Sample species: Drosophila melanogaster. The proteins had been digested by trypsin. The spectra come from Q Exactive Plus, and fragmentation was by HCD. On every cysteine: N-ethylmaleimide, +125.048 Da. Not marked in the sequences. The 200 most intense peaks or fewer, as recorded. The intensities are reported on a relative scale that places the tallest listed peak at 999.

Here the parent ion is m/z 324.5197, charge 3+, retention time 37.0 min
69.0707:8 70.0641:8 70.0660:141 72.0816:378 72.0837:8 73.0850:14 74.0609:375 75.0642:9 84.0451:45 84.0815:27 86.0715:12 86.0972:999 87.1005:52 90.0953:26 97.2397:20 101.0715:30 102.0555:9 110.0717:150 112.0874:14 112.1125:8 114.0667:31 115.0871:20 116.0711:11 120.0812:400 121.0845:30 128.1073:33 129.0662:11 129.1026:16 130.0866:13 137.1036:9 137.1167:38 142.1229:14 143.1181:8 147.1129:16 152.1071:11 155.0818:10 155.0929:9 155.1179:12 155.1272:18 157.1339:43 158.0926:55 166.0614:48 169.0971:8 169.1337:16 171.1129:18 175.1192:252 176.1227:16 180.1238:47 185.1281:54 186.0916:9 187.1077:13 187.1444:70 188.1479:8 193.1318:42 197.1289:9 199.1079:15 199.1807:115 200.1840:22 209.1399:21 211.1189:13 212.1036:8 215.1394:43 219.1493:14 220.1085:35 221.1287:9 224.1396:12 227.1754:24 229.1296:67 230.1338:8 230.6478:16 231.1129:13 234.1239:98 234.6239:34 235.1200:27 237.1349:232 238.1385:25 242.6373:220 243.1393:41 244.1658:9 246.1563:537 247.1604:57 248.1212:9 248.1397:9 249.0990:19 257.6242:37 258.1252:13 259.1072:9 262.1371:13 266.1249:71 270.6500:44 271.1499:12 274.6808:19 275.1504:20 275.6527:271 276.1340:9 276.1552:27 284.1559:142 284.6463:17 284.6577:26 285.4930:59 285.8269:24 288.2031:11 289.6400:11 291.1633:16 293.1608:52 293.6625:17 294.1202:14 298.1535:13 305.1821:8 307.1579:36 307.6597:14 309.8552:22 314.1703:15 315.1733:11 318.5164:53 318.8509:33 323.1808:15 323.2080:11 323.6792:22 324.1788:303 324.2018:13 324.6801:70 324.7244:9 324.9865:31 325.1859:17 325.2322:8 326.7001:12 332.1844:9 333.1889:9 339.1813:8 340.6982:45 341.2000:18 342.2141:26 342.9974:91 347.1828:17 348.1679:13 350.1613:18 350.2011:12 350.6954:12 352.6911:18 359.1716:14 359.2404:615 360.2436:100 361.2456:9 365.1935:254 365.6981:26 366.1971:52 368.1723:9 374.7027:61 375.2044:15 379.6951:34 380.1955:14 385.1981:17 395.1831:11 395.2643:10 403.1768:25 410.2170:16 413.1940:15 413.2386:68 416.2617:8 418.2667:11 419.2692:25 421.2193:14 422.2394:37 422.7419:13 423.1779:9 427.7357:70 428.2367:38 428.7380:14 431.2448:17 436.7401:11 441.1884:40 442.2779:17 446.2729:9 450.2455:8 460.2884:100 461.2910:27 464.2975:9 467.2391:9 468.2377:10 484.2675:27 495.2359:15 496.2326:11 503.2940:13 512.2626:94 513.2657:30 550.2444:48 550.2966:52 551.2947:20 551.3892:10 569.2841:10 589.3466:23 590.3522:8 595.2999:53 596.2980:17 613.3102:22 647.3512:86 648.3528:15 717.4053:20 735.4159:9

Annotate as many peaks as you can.
72.0816 imm V
73.0850 imm V+i
74.0609 imm T
75.0642 imm T+i
84.0451 imm Q-NH3
86.0972 imm L/I
87.1005 imm L/I+i
101.0715 imm Q
110.0717 imm H
112.0874 imm R-NH3
120.0812 imm F
121.0845 imm F+i
157.1339 internal-LA-CO
158.0926 y1-NH3
175.1192 y1
176.1227 y1+i
180.1238 y3²⁺
185.1281 internal-LA
187.1444 internal-TL-CO
188.1479 internal-TL-CO+i
197.1289 internal-TL-H2O
209.1399 a2
215.1394 internal-TL
229.1296 y2-NH3
230.1338 y2-NH3+i
230.6478 y4²⁺
237.1349 b2
238.1385 b2+i
246.1563 y2
247.1604 y2+i
248.1212 b4-NH3²⁺
248.1397 internal-QF-CO
266.1249 internal-HQ
276.1340 internal-QF
298.1535 b5-H2O²⁺
307.1579 b5²⁺
307.6597 b5²⁺+i
318.5164 precursor-H2O³⁺
318.8509 precursor-H2O³⁺+i
342.2141 y3-NH3
347.1828 b3-H2O
348.1679 b3-NH3
359.2404 y3
360.2436 y3+i
361.2456 y3+2i
365.1935 b3
366.1971 b3+i
413.1940 internal-HQF
427.7357 y7-H2O²⁺
428.2367 y7-H2O²⁺+i
428.7380 y7-H2O²⁺+2i
436.7401 y7²⁺
442.2779 y4-H2O
460.2884 y4
461.2910 y4+i
484.2675 a4
495.2359 b4-NH3
512.2626 b4
513.2657 b4+i
589.3466 y5-H2O
590.3522 y5-H2O+i
595.2999 b5-H2O
596.2980 b5-H2O+i
613.3102 b5
717.4053 y6-H2O
735.4159 y6

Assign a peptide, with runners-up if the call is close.
VHQFTLAR (confidence 0.99)